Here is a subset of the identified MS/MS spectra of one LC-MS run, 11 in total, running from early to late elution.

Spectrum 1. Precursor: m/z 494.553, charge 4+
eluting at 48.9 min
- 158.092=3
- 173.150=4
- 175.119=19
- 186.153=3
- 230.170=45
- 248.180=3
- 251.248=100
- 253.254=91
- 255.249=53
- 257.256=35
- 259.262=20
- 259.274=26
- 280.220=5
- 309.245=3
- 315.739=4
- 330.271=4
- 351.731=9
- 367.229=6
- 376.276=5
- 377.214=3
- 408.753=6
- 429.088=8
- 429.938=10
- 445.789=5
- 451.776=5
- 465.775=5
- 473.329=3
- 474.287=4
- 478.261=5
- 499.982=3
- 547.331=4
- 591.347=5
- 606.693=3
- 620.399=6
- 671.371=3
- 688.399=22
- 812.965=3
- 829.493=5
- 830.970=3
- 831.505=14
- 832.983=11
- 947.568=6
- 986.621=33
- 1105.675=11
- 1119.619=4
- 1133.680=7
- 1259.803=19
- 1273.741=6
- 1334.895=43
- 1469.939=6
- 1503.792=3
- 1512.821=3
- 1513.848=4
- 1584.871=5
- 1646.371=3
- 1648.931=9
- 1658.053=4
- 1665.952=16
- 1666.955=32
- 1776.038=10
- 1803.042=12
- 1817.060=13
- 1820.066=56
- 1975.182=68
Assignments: y1 +R (175.119) | y3 +TT (377.214) | y4 +T (478.261) | y5 +L (591.347) | y6 +P (688.399) | y9 +NNK(tmt) (1273.741) | b2^2 +(tmt)-K(tmt)D (351.731) | b3^2 +N (408.753) | b4^2 +N (465.775) | b5^3 +K(tmt) (429.938) | b7^3 +PL (499.982) | y1-NH3 (158.092) | y6-NH3 (671.371) | parent (1975.182) | whole tag (230.170)
Rank 1: (tmt)-K(tmt)DNNK(tmt)PLTTTR (confidence 0.90)
Mods: a TMT 6/10/11-plex tag on the N-terminus, a TMT 6/10/11-plex tag on K1 and a TMT 6/10/11-plex tag on K5 | Chemical formula: C77[13C]12H154N21[15N]3O25 | Theoretical neutral mass: 1974.1831 Da | Intensity explained: 22% | Species: Cyprinodon variegatus | Neutral mass: 1974.183 Da | Order not fixed by the main ion series: K1-D2

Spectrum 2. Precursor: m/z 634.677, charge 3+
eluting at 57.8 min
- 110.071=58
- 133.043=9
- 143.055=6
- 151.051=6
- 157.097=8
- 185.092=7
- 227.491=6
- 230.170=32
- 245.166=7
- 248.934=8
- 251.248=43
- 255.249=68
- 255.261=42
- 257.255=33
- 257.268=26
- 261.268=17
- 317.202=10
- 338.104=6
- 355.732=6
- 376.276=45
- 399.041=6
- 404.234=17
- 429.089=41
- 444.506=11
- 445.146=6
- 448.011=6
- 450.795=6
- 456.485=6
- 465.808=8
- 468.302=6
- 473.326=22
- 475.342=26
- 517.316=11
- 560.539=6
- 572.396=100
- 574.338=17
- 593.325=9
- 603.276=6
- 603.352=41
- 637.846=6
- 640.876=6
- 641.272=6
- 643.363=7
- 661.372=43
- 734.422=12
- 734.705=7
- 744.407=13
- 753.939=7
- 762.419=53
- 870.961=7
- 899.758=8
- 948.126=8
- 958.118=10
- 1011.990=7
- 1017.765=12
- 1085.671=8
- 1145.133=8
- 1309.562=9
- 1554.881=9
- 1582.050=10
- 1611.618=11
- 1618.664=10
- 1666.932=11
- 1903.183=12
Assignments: y1 +K(tmt) (376.276) | y2 +V (475.342) | y3 +P (572.396) | b1 +(tmt)-S (317.202) | b2 +S (404.234) | b3 +I (517.316) | b4 +G (574.338) | b5 +S (661.372) | b6 +T (762.419) | b5-H2O (643.363) | b6-H2O (744.407) | a6 (734.422) | imm. H (110.071) | imm. C(cam) (133.043) | whole tag (230.170)
Rank 1: (tmt)-SSIGSTPSC(cam)SHPVK(tmt) (confidence 0.99)
Mods: a TMT 6/10/11-plex tag on the N-terminus, carbamidomethylation on C9 and a TMT 6/10/11-plex tag on K14 | Chemical formula: C75[13C]8H138N20[15N]2O26S | Theoretical neutral mass: 1901.0082 Da | Intensity explained: 41% | Species: Cyprinodon variegatus | Neutral mass: 1901.009 Da | Order not fixed by the main ion series: P7-H11

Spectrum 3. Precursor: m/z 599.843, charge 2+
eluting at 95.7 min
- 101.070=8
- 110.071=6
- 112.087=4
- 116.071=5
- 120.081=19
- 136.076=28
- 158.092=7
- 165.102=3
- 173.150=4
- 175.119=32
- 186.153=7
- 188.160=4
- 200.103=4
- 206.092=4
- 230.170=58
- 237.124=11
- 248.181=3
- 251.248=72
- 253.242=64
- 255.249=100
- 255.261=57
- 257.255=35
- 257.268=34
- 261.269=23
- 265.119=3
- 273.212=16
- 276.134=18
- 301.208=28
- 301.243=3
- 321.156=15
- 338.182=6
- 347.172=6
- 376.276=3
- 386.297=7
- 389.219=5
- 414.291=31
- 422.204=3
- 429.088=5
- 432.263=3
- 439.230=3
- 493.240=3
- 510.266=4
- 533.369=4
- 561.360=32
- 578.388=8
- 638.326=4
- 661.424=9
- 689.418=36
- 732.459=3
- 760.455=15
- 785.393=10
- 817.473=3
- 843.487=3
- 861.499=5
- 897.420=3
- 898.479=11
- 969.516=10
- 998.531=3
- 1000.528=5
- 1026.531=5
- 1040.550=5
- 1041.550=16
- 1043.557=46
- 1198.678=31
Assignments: y1 +R (175.119) | y2 +Y (338.182) | y3 +T (439.230) | y4 +A (510.266) | y5 +Q (638.326) | y6 +F (785.393) | y7 +I (898.479) | b1 +(tmt)-A (301.208) | b2 +I (414.291) | b3 +F (561.360) | b4 +Q (689.418) | b5 +A (760.455) | b6 +T (861.499) | y1-NH3 (158.092) | y2-NH3 (321.156) | y3-NH3 (422.204) | y4-NH3 (493.240) | b6-H2O (843.487) | a1 (273.212) | a2 (386.297) | a3 (533.369) | a4 (661.424) | a5 (732.459) | parent (1198.678) | internal FQA (347.172) | internal IFQ (389.219) | imm. Q (101.070) | imm. R-NH3 (112.087) | imm. F (120.081) | imm. Y (136.076) | whole tag (230.170)
Rank 1: (tmt)-AIFQATYR (confidence 0.99)
Mods: a TMT 6/10/11-plex tag on the N-terminus | Chemical formula: C53[13C]4H88N13[15N]O14 | Theoretical neutral mass: 1197.6709 Da | Intensity explained: 44% | Species: Cyprinodon variegatus | Neutral mass: 1197.671 Da | Order not fixed by the main ion series: none

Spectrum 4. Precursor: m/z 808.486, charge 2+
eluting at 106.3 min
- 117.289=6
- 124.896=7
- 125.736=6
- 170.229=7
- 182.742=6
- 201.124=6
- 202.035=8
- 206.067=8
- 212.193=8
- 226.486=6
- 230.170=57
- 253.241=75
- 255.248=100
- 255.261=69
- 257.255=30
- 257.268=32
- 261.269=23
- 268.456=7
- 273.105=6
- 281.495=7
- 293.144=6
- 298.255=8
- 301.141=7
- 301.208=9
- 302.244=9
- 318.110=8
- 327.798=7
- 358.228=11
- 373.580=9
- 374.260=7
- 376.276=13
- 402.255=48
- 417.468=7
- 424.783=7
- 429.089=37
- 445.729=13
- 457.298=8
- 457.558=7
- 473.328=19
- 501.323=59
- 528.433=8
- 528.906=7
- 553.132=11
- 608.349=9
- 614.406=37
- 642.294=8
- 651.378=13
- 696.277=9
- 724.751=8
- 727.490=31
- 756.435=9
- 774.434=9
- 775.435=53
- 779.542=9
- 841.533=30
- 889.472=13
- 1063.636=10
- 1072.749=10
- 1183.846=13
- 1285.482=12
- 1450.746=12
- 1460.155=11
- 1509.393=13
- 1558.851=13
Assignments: y1 +K(tmt) (376.276) | y5 (775.435) | y6 +N (889.472) | b1 +(tmt)-A (301.208) | b2 +T (402.255) | b3 +V (501.323) | b4 +I (614.406) | b5 +L (727.490) | b6 +N (841.533) | b9-NH3 (1063.636) | a2 (374.260) | a3 (473.328) | whole tag (230.170)
Rank 1: (tmt)-ATVILNPAAC(cam)K(tmt) (confidence 0.99)
Mods: a TMT 6/10/11-plex tag on the N-terminus, carbamidomethylation on C10 and a TMT 6/10/11-plex tag on K11 | Chemical formula: C66[13C]8H128N16[15N]2O19S | Theoretical neutral mass: 1614.9533 Da | Intensity explained: 34% | Species: Cyprinodon variegatus | Neutral mass: 1614.957 Da | Order not fixed by the main ion series: P7-C10

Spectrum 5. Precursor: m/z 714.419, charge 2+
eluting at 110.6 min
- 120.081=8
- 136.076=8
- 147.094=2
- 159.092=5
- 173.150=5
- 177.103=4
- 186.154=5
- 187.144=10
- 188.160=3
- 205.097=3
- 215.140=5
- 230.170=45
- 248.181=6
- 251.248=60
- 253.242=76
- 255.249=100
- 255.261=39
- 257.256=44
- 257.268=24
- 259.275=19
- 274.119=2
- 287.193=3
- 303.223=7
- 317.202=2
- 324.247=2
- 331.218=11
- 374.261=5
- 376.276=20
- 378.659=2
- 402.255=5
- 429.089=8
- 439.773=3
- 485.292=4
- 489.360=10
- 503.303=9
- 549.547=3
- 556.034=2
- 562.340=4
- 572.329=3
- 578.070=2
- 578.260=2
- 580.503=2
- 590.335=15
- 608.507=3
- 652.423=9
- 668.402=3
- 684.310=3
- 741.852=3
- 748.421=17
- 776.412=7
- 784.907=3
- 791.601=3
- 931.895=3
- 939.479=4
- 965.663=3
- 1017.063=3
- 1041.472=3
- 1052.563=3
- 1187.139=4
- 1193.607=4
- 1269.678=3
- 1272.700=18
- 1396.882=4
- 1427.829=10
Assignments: y1 +K(tmt) (376.276) | y2 +I (489.360) | y3 +Y (652.423) | b1 +(tmt)-T (331.218) | b2 +A (402.255) | b3 +T (503.303) | b4 +S (590.335) | b5 +W (776.412) | b6 +Y (939.479) | b7 +I (1052.563) | b3-H2O (485.292) | b4-H2O (572.329) | a1 (303.223) | a2 (374.261) | a4 (562.340) | a5 (748.421) | parent (1427.829) | imm. Y (136.076) | imm. W (159.092) | whole tag (230.170)
Rank 1: (tmt)-TATSWYIK(tmt) (confidence 0.99)
Mods: a TMT 6/10/11-plex tag on the N-terminus and a TMT 6/10/11-plex tag on K8 | Chemical formula: C62[13C]8H108N12[15N]2O17 | Theoretical neutral mass: 1426.8226 Da | Intensity explained: 28% | Species: Cyprinodon variegatus | Neutral mass: 1426.823 Da | Order not fixed by the main ion series: none

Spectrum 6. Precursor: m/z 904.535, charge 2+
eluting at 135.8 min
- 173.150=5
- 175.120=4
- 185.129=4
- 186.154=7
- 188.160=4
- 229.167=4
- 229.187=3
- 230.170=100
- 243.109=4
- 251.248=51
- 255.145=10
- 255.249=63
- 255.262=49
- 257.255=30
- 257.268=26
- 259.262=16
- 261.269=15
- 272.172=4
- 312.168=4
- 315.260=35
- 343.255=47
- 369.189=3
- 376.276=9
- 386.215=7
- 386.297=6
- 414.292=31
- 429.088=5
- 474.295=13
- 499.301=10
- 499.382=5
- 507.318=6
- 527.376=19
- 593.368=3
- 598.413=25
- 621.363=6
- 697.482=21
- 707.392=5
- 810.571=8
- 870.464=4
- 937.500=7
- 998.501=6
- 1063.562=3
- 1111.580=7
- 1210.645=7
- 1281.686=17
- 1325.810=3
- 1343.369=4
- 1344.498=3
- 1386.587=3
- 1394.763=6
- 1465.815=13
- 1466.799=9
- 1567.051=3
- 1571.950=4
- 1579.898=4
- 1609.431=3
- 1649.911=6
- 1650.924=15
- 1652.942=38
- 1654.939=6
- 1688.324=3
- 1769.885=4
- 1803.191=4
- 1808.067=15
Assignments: y1 +R (175.120) | y2 +P (272.172) | y4 +GG (386.215) | y5 +I (499.301) | y9 (998.501) | y10 +L (1111.580) | y11 +V (1210.645) | y12 +A (1281.686) | y14 +AI (1465.815) | b1 +(tmt)-L (343.255) | b2 +A (414.292) | b3 +I (527.376) | b4 +A (598.413) | b5 +V (697.482) | b6 +L (810.571) | y2-NH3 (255.145) | y3-NH3 (312.168) | y4-NH3 (369.189) | a1 (315.260) | a2 (386.297) | a3 (499.382) | parent (1808.067) | whole tag (230.170)
Rank 1: (tmt)-LAIAVLNQQEIGGPR (confidence 0.99)
Mods: a TMT 6/10/11-plex tag on the N-terminus | Chemical formula: C77[13C]4H139N22[15N]O23 | Theoretical neutral mass: 1807.0519 Da | Intensity explained: 47% | Species: Cyprinodon variegatus | Neutral mass: 1807.055 Da | Order not fixed by the main ion series: N7-E10
Probable co-eluting peptide: (tmt)-LMFSQTYAEMK(tmt), 2+, precursor 903.98. Ions: y1 (376.276) | b2 (474.295) | y2 (507.318) | b3 (621.363) | y4 (707.392) | y5 (870.464) | b6 (937.500)

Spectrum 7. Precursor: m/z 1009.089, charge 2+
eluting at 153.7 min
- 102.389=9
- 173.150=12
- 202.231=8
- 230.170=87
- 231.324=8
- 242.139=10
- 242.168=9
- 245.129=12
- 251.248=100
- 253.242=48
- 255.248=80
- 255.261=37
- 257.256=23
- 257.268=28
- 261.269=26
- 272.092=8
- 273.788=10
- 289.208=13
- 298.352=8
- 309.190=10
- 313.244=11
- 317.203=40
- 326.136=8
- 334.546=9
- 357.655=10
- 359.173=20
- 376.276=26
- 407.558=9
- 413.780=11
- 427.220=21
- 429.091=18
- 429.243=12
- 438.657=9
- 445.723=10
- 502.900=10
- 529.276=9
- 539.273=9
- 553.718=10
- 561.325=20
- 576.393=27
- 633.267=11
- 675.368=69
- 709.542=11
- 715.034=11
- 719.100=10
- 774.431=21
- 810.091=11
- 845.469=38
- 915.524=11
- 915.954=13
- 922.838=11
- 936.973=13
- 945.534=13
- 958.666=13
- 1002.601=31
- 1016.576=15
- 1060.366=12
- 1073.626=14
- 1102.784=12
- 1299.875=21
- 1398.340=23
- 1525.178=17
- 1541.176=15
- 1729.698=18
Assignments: y1 +K(tmt) (376.276) | y3 +LS (576.393) | y7 (1002.601) | y8 +A (1073.626) | b1 +(tmt)-S (317.203) | b3 +PF (561.325) | b4 +N (675.368) | b5 +V (774.431) | b6 +A (845.469) | a1 (289.208) | internal PFN (359.173) | internal PTLD (427.220) | internal PFNVA (529.276) | whole tag (230.170)
Rank 1: (tmt)-SPFNVAVAPTLDLSK(tmt) (confidence 0.99)
Mods: a TMT 6/10/11-plex tag on the N-terminus and a TMT 6/10/11-plex tag on K15 | Chemical formula: C87[13C]8H155N19[15N]2O26 | Theoretical neutral mass: 2016.1661 Da | Intensity explained: 34% | Species: Cyprinodon variegatus | Neutral mass: 2016.163 Da | Order not fixed by the main ion series: P2-F3, P9-D12, L13-S14

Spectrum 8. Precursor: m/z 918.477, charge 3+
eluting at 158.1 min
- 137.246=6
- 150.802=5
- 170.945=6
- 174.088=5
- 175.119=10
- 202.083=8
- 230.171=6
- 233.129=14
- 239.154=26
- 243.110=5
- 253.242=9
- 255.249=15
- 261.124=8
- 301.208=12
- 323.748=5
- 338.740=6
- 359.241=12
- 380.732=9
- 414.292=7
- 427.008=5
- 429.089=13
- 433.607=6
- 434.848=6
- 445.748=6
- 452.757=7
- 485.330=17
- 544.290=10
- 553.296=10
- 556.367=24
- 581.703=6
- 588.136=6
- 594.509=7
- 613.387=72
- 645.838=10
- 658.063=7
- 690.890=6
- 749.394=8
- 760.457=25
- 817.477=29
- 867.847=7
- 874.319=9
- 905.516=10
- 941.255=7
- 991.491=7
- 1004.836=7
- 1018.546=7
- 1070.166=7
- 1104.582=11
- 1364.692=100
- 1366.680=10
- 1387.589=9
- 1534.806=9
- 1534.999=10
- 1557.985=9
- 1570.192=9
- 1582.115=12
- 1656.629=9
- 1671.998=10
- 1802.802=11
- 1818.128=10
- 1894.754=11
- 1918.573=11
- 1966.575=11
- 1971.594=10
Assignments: y1 +R (175.119) | y3 +AL (359.241) | y6 +NFE (749.394) | y8 +NQ (991.491) | y9 +L (1104.582) | y11 +PY (1364.692) | y13 +AV (1534.806) | b1 +(tmt)-A (301.208) | b2 +L (414.292) | b3 +A (485.330) | b4 +A (556.367) | b5 +G (613.387) | b6 +F (760.457) | b7 +G (817.477) | b9 +SN (1018.546) | internal SN-CO (174.088) | internal SN (202.083) | internal PY-CO (233.129) | internal NQ (243.110) | internal PY (261.124) | whole tag (230.171)
Rank 1: (tmt)-ALAAGFGSNSNAVPYLNQNFEALR (confidence 0.99)
Mods: a TMT 6/10/11-plex tag on the N-terminus | Chemical formula: C120[13C]4H190N33[15N]O37 | Theoretical neutral mass: 2752.4136 Da | Intensity explained: 51% | Species: Cyprinodon variegatus | Neutral mass: 2752.409 Da | Order not fixed by the main ion series: S8-N9, S10-N11, A12-V13, P14-Y15, N17-Q18, N19-E21, A22-L23

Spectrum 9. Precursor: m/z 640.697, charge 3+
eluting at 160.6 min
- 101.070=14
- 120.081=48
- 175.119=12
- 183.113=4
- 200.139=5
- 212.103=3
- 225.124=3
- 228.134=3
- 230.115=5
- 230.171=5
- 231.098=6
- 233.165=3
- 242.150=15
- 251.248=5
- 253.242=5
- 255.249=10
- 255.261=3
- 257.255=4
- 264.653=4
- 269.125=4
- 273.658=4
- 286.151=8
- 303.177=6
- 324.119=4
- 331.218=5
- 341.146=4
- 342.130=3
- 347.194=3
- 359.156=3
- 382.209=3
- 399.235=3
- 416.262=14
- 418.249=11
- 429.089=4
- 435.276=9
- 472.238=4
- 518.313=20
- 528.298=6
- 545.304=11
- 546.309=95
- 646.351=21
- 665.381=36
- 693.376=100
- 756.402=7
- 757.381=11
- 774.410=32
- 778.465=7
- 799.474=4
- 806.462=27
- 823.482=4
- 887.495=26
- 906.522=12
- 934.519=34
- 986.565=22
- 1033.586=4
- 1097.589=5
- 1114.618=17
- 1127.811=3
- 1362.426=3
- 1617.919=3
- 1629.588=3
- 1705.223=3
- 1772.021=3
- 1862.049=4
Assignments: y1 +R (175.119) | y2 +Q (303.177) | y3 +L (416.262) | y4 +E (545.304) | y5 +T (646.351) | y6 +Q (774.410) | y7 +I (887.495) | y8 +V (986.565) | y9 +Q (1114.618) | b1 +(tmt)-T (331.218) | b2 +S (418.249) | b3 +Q (546.309) | b4 +F (693.376) | b5 +I (806.462) | b6 +Q (934.519) | b7 +V (1033.586) | y2-NH3 (286.151) | y3-NH3 (399.235) | y6-H2O (756.402) | y6-NH3 (757.381) | y9-NH3 (1097.589) | b3-H2O (528.298) | a3 (518.313) | a4 (665.381) | a5 (778.465) | a6 (906.522) | internal QV-CO (200.139) | internal QT-H2O (212.103) | internal QV (228.134) | internal QT (230.115) | internal TE (231.098) | internal IQ (242.150) | internal QTE-H2O (341.146) | internal QTE (359.156) | internal IQTE (472.238) | imm. Q (101.070) | imm. F (120.081) | whole tag (230.171)
Rank 1: (tmt)-TSQFIQVIQTELQR (confidence 0.99)
Mods: a TMT 6/10/11-plex tag on the N-terminus | Chemical formula: C82[13C]4H143N22[15N]O26 | Theoretical neutral mass: 1919.0679 Da | Intensity explained: 87% | Neutral mass: 1919.069 Da | Order not fixed by the main ion series: none

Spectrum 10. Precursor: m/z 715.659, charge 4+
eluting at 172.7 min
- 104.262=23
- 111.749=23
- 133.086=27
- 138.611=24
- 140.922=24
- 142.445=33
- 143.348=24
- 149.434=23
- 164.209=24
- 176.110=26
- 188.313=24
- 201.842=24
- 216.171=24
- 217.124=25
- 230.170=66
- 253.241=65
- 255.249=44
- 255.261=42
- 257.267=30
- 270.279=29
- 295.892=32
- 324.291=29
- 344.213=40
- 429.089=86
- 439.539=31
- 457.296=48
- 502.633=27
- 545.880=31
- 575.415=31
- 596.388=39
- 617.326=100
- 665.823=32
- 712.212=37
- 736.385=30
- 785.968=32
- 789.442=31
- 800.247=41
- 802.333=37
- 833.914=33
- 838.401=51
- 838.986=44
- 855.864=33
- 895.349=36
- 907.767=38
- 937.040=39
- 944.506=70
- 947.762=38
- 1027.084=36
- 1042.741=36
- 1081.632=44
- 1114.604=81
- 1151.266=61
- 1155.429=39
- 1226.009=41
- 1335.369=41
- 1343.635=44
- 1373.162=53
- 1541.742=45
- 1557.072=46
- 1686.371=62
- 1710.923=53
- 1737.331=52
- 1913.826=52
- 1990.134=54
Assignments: y7 (789.442) | y10 +PLD (1114.604) | y12^2 +VK(tmt) (785.968) | b1 +(tmt)-N (344.213) | b2 +I (457.296) | b3 +C(cam) (617.326) | b6 +VID (944.506) | b14-H2O^2 (1027.084) | whole tag (230.170)
Rank 1: (tmt)-NIC(cam)VIDPFTVK(tmt)PLDAETILSR (confidence 0.90)
Mods: a TMT 6/10/11-plex tag on the N-terminus, carbamidomethylation on C3 and a TMT 6/10/11-plex tag on K11 | Chemical formula: C123[13C]8H217N29[15N]2O37S | Theoretical neutral mass: 2858.5981 Da | Intensity explained: 20% | Neutral mass: 2858.607 Da | Order not fixed by the main ion series: V4-D6, P7-T9, V10-K11, P12-D14, A15-R21

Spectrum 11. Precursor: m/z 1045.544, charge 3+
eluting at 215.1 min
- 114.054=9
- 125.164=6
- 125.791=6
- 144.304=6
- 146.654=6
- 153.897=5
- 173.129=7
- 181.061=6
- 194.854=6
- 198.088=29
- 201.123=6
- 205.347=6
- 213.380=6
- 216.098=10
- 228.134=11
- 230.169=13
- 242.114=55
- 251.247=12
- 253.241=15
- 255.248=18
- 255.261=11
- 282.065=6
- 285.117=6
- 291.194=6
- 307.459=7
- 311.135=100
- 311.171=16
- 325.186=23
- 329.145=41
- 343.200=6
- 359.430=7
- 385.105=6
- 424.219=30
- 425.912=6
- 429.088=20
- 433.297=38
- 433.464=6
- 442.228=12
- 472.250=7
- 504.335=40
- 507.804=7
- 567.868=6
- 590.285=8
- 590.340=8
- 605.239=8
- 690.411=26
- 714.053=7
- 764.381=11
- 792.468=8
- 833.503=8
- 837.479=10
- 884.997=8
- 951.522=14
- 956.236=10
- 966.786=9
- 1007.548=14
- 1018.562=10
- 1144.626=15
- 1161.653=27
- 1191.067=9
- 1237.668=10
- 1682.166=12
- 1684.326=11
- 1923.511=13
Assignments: y2 +GK(tmt) (433.297) | y3 +A (504.335) | y4 +W (690.411) | y5 +F (837.479) | y6 +N (951.522) | y8 +PL (1161.653) | b1 +(ac)-A (114.054) | b2 +Q (242.114) | b3 +S (329.145) | b4 +I (442.228) | y8-NH3 (1144.626) | b3-H2O (311.135) | b4-H2O (424.219) | internal SI-CO (173.129) | internal QS-H2O (198.088) | internal SI (201.123) | internal QS (216.098) | internal QV (228.134) | internal PLN (325.186) | internal PLNF (472.250) | whole tag (230.169)
Rank 1: (ac)-AQSILDTASGASTGTLQVTEPLNFWAGK(tmt) (confidence 0.90)
Mods: acetylation on the N-terminus and a TMT 6/10/11-plex tag on K28 | Chemical formula: C136[13C]4H221N34[15N]O46 | Theoretical neutral mass: 3133.6134 Da | Intensity explained: 58% | Species: Cyprinodon variegatus | Neutral mass: 3133.610 Da | Order not fixed by the main ion series: L5-E20, P21-L22, G27-K28

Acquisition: Species sampled: Cyprinodon variegatus. Sample conditions: run type: fraction series; material: liver; sex: male; TMT mix: 5 ethinyl estradiol 100 ng/L pools and 5 solvent control (DMSO) pools; time: 7 days exposure. Digestion protease: trypsin. The measurements were made on LTQ Orbitrap Elite.